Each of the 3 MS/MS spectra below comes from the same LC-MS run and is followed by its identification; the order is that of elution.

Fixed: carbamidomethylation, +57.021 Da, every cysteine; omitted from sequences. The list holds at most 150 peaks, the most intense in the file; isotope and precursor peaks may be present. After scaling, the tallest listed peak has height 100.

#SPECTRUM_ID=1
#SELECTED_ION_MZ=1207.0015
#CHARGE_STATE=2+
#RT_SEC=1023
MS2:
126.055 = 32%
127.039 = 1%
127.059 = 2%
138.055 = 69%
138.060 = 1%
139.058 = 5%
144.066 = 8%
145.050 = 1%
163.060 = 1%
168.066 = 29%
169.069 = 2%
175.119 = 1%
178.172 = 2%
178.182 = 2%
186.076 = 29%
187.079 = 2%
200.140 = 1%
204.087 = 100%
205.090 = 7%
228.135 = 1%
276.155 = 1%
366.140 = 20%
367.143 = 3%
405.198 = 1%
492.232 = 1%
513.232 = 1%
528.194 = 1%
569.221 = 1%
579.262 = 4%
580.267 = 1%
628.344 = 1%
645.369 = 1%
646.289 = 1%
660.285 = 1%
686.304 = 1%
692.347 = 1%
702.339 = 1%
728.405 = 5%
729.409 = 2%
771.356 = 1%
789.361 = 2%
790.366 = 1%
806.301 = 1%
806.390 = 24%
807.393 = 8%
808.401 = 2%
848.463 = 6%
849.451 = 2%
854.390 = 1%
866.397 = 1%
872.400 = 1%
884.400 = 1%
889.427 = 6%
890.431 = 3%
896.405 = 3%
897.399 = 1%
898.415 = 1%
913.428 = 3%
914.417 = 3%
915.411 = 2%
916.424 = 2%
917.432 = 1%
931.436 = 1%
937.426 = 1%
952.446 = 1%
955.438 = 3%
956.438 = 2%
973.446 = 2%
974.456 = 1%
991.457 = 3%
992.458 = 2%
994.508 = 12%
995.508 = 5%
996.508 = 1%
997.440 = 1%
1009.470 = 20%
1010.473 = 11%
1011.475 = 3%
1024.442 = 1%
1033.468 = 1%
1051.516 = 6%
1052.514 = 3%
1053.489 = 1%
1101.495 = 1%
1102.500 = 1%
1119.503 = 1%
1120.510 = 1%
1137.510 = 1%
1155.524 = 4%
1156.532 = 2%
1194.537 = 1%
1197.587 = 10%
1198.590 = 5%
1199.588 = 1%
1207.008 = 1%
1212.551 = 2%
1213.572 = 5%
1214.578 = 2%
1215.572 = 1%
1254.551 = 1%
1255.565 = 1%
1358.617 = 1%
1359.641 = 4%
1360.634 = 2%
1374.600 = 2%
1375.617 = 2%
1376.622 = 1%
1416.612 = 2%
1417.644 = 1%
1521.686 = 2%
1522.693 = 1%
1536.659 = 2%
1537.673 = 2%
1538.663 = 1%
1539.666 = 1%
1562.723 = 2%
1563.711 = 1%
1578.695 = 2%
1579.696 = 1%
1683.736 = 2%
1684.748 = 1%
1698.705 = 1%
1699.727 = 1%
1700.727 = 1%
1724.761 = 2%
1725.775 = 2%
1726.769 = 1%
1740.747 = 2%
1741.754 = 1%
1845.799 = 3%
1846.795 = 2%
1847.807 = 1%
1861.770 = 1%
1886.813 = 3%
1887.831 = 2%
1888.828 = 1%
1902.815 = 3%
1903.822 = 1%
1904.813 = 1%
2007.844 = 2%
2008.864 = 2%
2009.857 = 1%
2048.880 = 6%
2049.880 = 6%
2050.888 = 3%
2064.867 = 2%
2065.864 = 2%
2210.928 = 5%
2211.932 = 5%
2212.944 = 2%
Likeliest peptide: NISSEEK plus an N-glycan near 1607 Da; its composition is open
Confidence in the match: strong, 90%
Peak labels: 492.232 = y4, 579.262 = y5 +S, 228.135 = b2 +NI, 660.285 = b6, 138.055 = ox HexNAc fragment, 144.066 = ox HexNAc fragment, 168.066 = ox HexNAc-2H2O, 186.076 = ox HexNAc-H2O, 204.087 = ox HexNAc, 366.140 = ox HexHexNAc, 528.194 = ox Hex2HexNAc, 806.390 = Y0, 1009.470 = Y1, 1155.524 = Y1+Fuc, 1212.551 = Y2, 1374.600 = Y3, 1536.659 = Y4, 139.058 = ox HexNAc fragment isotope, 169.069 = ox HexNAc-2H2O isotope, 187.079 = ox HexNAc-H2O isotope, 205.090 = ox HexNAc isotope, 367.143 = ox HexHexNAc isotope, 580.267 = y5 isotope, 807.393 = Y0 isotope, 808.401 = Y0 2nd isotope, 1010.473 = Y1 isotope, 1011.475 = Y1 2nd isotope, 1156.532 = Y1+Fuc isotope, 1537.673 = Y4 isotope

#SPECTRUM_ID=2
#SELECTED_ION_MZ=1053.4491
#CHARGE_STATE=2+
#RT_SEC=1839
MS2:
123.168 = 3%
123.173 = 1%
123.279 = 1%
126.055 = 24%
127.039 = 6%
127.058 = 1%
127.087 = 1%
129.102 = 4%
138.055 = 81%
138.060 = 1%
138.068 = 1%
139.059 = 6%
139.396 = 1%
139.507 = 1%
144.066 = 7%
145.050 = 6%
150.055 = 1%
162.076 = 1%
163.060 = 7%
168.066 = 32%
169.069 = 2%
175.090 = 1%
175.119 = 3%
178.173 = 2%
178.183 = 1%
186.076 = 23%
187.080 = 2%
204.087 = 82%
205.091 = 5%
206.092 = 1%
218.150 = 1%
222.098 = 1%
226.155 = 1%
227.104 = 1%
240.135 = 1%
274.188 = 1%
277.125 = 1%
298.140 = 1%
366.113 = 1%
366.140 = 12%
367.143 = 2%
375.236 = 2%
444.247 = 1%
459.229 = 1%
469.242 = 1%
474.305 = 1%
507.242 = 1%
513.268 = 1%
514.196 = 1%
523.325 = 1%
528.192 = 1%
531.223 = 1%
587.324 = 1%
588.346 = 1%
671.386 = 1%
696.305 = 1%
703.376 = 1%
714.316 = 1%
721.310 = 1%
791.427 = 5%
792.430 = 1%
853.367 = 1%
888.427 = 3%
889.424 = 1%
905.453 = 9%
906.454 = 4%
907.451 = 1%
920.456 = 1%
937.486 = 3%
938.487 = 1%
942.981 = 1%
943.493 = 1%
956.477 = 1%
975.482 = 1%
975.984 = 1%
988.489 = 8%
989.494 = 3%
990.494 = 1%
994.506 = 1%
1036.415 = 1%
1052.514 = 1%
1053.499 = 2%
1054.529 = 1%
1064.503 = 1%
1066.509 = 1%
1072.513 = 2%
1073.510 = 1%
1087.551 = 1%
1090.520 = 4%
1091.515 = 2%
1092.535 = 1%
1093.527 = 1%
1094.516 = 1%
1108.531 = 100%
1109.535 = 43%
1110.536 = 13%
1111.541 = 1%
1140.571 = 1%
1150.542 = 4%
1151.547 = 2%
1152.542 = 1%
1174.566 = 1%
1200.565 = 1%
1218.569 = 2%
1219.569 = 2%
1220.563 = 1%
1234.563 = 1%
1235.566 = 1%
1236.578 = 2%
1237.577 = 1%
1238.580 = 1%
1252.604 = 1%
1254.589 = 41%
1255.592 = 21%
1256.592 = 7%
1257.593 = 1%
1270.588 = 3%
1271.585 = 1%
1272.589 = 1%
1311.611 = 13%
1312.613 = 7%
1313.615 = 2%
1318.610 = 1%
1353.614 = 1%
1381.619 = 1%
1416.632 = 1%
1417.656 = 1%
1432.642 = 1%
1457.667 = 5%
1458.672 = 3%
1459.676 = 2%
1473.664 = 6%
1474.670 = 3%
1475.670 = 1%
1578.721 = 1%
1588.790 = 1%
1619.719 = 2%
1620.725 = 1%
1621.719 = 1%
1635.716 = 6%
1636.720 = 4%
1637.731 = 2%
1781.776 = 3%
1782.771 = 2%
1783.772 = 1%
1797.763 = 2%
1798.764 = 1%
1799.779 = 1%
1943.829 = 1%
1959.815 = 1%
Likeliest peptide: AMDN[Glycan:HexNAc2Hex4Fuc1]VTVR
Confidence in the match: strong, 90%
Elemental formula: C82H140N14O47S
Explained intensity: 78%
Cleavages seen: 2 of 7
Peak labels: 175.119 = y1 +R, 375.236 = y3 +TV, 531.223 = b5, 138.055 = ox HexNAc fragment, 144.066 = ox HexNAc fragment, 168.066 = ox HexNAc-2H2O, 186.076 = ox HexNAc-H2O, 204.087 = ox HexNAc, 366.140 = ox HexHexNAc, 528.192 = ox Hex2HexNAc, 905.453 = Y0, 1108.531 = Y1, 1254.589 = Y1+Fuc, 1311.611 = Y2, 1457.667 = Y2+Fuc, 1473.664 = Y3, 1635.716 = Y4, 1797.763 = Y5, 139.059 = ox HexNAc fragment isotope, 169.069 = ox HexNAc-2H2O isotope, 187.080 = ox HexNAc-H2O isotope, 205.091 = ox HexNAc isotope, 206.092 = ox HexNAc 2nd isotope, 367.143 = ox HexHexNAc isotope, 906.454 = Y0 isotope, 907.451 = Y0 2nd isotope, 1109.535 = Y1 isotope, 1110.536 = Y1 2nd isotope, 1111.541 = Y1 3rd isotope, 1255.592 = Y1+Fuc isotope, 1256.592 = Y1+Fuc 2nd isotope, 1257.593 = Y1+Fuc 3rd isotope, 1312.613 = Y2 isotope, 1313.615 = Y2 2nd isotope, 1458.672 = Y2+Fuc isotope, 1459.676 = Y2+Fuc 2nd isotope, 1474.670 = Y3 isotope, 1475.670 = Y3 2nd isotope, 1636.720 = Y4 isotope, 1637.731 = Y4 2nd isotope, 1798.764 = Y5 isotope, 1799.779 = Y5 2nd isotope

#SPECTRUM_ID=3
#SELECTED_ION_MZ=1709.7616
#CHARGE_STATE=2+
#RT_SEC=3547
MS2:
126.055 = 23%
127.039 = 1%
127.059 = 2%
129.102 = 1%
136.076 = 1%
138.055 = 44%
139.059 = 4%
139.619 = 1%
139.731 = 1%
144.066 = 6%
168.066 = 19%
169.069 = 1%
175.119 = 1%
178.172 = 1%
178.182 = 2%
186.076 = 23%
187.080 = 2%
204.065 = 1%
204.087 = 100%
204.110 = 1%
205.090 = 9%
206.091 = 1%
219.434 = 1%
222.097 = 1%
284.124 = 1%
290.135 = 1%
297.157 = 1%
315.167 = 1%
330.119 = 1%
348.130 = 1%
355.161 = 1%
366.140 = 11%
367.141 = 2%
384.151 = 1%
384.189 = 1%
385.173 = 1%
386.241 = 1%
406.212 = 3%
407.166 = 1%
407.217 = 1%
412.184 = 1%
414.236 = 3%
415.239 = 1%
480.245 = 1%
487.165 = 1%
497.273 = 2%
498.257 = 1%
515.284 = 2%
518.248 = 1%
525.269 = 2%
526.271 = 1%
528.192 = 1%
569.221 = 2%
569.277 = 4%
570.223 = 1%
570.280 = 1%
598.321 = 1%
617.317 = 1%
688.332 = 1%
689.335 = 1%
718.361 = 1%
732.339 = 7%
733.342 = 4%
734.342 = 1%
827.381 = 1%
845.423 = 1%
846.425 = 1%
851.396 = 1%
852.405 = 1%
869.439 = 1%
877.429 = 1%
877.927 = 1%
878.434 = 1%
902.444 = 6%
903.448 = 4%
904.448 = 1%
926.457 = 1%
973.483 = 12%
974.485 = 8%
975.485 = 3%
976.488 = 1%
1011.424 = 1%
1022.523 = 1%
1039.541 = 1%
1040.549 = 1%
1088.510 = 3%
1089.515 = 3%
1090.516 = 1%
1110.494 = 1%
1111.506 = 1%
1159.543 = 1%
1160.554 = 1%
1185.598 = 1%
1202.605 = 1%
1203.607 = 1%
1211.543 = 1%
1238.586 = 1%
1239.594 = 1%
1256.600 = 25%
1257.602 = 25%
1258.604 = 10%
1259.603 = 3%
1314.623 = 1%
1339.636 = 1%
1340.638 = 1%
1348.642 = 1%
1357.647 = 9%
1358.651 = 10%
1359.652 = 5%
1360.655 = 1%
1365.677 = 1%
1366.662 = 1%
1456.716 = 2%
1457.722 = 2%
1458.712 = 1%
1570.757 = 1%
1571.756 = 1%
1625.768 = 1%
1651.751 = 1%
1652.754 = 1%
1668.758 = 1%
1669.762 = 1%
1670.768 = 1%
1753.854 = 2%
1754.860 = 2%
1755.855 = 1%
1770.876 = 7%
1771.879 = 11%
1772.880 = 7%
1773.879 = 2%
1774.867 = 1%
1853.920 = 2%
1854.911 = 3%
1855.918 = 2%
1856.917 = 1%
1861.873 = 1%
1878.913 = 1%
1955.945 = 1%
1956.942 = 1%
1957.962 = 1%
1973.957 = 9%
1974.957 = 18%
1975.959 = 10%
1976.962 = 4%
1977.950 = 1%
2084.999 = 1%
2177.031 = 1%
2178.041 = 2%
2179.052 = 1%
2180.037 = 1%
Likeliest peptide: ISNVTPADAGIYYCVK with an N-glycan of about 1648 Da, composition not settled
Confidence in the match: strong, 90%
Peak labels: 406.212 = y3 +CVK, 569.277 = y4 +Y, 732.339 = y5 +Y, 845.423 = y6 +I, 902.444 = y7 +G, 973.483 = y8 +A, 1088.510 = y9 +D, 1256.600 = y11 +PA, 1357.647 = y12 +T, 1456.716 = y13 +V, 315.167 = b3 +ISN, 414.236 = b4 +V, 515.284 = b5 +T, 129.102 = y1-H2O, 1238.586 = y11-H2O, 497.273 = b5-H2O, 1022.523 = b11-NH3, 386.241 = a4, 138.055 = ox HexNAc fragment, 144.066 = ox HexNAc fragment, 168.066 = ox HexNAc-2H2O, 186.076 = ox HexNAc-H2O, 204.087 = ox HexNAc, 366.140 = ox HexHexNAc, 528.192 = ox Hex2HexNAc, 1770.876 = Y0, 1973.957 = Y1, 284.124 = internal-PAD, 355.161 = internal-PADA, 385.173 = internal-TPAD, 412.184 = internal-PADAG, 487.165 = internal-YYC, 525.269 = internal-PADAGI, 139.059 = ox HexNAc fragment isotope, 169.069 = ox HexNAc-2H2O isotope, 187.080 = ox HexNAc-H2O isotope, 205.090 = ox HexNAc isotope, 206.091 = ox HexNAc 2nd isotope, 367.141 = ox HexHexNAc isotope, 407.217 = y3 isotope, 415.239 = b4 isotope, 526.271 = internal-PADAGI isotope, 570.280 = y4 isotope, 733.342 = y5 isotope, 734.342 = y5 2nd isotope, 846.425 = y6 isotope, 903.448 = y7 isotope, 904.448 = y7 2nd isotope, 974.485 = y8 isotope, 975.485 = y8 2nd isotope, 976.488 = y8 3rd isotope, 1089.515 = y9 isotope, 1090.516 = y9 2nd isotope, 1239.594 = y11-H2O isotope, 1257.602 = y11 isotope, 1258.604 = y11 2nd isotope, 1259.603 = y11 3rd isotope, 1358.651 = y12 isotope, 1359.652 = y12 2nd isotope, 1360.655 = y12 3rd isotope, 1457.722 = y13 isotope, 1771.879 = Y0 isotope, 1772.880 = Y0 2nd isotope, 1773.879 = Y0 3rd isotope, 1974.957 = Y1 isotope, 1975.959 = Y1 2nd isotope, 1976.962 = Y1 3rd isotope

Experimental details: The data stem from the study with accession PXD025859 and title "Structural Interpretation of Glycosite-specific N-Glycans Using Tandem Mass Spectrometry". Proteins reduced (DTT), alkylated (iodoacetamide), trypsin digested twice, desalted on C18/HLB; intact glycopeptides enriched by Oasis MAX and/or ZIC-HILIC in different orders; some treated with exoglycosidases; LC-MS/MS on Orbitrap Fusion Lumos with stepped collision energy. The sample: organism: Mus musculus; material: brain; treatment: sialidase. Digestion: trypsin. MS instrument: Orbitrap Fusion Lumos | fragmentation: HCD.